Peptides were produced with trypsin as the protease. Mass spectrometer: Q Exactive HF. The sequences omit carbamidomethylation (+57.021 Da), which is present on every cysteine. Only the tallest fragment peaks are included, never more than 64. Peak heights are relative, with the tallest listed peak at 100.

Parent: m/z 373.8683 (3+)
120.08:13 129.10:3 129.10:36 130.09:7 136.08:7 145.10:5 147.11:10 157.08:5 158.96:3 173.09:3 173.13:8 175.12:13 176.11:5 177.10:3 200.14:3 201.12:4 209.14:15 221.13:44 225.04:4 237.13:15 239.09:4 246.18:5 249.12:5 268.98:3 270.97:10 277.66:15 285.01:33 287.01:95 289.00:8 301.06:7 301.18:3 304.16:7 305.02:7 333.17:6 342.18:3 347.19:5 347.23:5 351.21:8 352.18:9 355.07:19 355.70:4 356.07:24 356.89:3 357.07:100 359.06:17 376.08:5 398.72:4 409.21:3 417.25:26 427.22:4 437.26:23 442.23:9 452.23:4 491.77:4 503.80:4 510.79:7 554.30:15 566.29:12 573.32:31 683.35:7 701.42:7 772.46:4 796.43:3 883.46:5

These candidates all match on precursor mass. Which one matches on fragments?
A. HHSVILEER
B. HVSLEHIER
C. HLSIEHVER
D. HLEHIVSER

Option B: HVSLEHIER. Number of matched b and y ions: 3 for A, 16 for B, 3 for C and 3 for D.

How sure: 99%
What each peak is: 175.12 [y1]; 209.14 [a2]; 237.13 [b2]; 277.66 [y4^2]; 304.16 [y2]; 333.17 [y5-H2O^2]; 342.18 [y5^2]; 352.18 [b6^2]; 398.72 [y6^2]; 417.25 [y3]; 437.26 [b4]; 442.23 [y7^2]; 491.77 [y8^2]; 554.30 [y4]; 566.29 [b5]; 683.35 [y5]; 796.43 [y6]; 883.46 [y7]
Another precursor seems to contribute: TFTAKPETVK/3 at m/z 374.54, with 147.11 [y1]; 246.18 [y2]; 249.12 [b2]; 347.23 [y3]; 573.32 [y5]; 701.42 [y6]; 772.46 [y7]